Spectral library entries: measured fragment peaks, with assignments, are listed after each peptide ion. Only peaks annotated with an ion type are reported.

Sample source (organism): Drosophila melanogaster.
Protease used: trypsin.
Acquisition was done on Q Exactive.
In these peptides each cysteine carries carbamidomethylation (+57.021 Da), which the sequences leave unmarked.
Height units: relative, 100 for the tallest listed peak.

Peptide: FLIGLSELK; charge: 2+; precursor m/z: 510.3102
[120.081,100] [F immonium]
[129.102,7] [y1-H2O+]
[130.087,4] [y1-NH3+]
[143.118,5] [internal IG-CO]
[147.112,8] [y1+]
[171.113,5] [internal IG]
[217.082,4] [internal SE]
[233.164,93] [a2+]
[240.134,2] [internal GLS-H2O]
[242.186,2] [y2-H2O+]
[258.144,4] [internal GLS]
[260.196,14] [y2+]
[261.159,43] [b2+]
[284.197,3] [internal LIG]
[312.154,3] [internal LSE-H2O]
[330.165,7] [internal LSE]
[371.228,3] [y3-H2O+]
[387.188,10] [internal GLSE]
[389.240,2] [y3+]
[476.271,10] [y4+]
[589.351,7] [y5+]
[646.377,68] [y6+]
[741.446,2] [y7-H2O+]
[759.459,88] [y7+]
[872.541,4] [y8+]
Assignment confidence: firm

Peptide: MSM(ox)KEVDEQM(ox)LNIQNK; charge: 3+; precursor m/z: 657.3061
[101.070,32] [Q immonium]
[102.055,10] [E immonium]
[104.053,89] [M immonium]
[129.102,89] [y1-H2O+]
[130.086,16] [y1-NH3+]
[147.113,23] [y1+]
[191.084,25] [a2+]
[219.079,20] [b2+]
[228.133,25] [internal LN]
[244.129,12] [y2-NH3+]
[245.077,12] [internal DE]
[261.128,13] [internal M(ox)L]
[261.156,70] [y2+]
[371.203,32] [y3-H2O+]
[372.188,45] [y3-NH3+]
[389.213,35] [y3+]
[502.298,33] [y4+]
[616.342,100] [y5+]
[722.322,31] [b6+]
[729.430,86] [y6+]
[812.462,10] [y7-CH4SO+]
[948.378,10] [b8-H2O+]
Assignment confidence: good
Could also be: M(ox)SMKEVDEQM(ox)LNIQNK, speculative

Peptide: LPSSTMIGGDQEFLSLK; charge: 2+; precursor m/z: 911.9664
[120.081,8] [F immonium]
[129.102,4] [y1-H2O+]
[147.112,9] [y1+]
[183.149,13] [a2+]
[185.092,7] [internal PS]
[211.144,10] [b2+]
[254.113,8] [internal PSS-H2O]
[260.197,5] [y2+]
[272.123,5] [internal PSS]
[298.175,7] [b3+]
[347.228,18] [y3+]
[373.173,5] [internal PSST]
[460.312,11] [y4+]
[468.247,7] [b5-H2O+]
[504.213,9] [internal PSSTM]
[589.301,6] [a6+]
[599.284,9] [b6-H2O+]
[607.380,10] [y5+]
[617.297,23] [b6+]
[730.384,10] [b7+]
[864.484,10] [y7+]
[1036.532,20] [y9+]
[1093.551,100] [y10+]
[1206.636,47] [y11+]
[1216.561,4] [b12+]
[1337.683,22] [y12+]
[1438.723,12] [y13+]
[1525.750,6] [y14+]
[1612.792,15] [y15+]
[1709.837,37] [y16+]
[1822.924,82] [parent+]
Assignment confidence: firm